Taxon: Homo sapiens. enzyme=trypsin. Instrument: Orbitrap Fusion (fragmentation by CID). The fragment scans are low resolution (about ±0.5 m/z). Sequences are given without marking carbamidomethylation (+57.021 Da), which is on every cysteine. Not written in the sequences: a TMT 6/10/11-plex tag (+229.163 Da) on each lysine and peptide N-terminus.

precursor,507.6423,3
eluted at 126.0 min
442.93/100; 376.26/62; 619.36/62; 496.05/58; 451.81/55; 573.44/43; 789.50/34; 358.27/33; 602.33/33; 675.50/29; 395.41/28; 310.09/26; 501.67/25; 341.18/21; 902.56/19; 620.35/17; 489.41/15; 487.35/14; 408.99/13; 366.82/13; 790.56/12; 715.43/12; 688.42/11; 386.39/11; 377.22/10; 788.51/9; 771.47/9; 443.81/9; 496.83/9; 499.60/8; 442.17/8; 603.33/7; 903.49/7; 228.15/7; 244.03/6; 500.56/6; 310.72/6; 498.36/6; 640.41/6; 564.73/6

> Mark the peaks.
310.09 y3++
358.27 y1-H2O
366.82 y4++
376.26 y1
377.22 y1 M+1
386.39 b5-H2O++
395.41 b5++
442.93 b6-H2O++
451.81 b6++
487.35 y2-H2O
501.67 precursor-H2O+++
573.44 b8++
602.33 y3-NH3
603.33 y3-NH3 M+1
619.36 y3
620.35 y3 M+1
688.42 b4
715.43 y4-NH3
771.47 b5-H2O
789.50 b5
790.56 b5 M+1
902.56 b6
903.49 b6 M+1

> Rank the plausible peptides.
- LITMTINEK [98%]

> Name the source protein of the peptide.
Neurofibromin (NF1, P21359), residues 1978 to 1986.

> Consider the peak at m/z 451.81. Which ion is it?
m/z 451.81 represents b6++, namely the first 6 residues (LITMTI), charge 2+.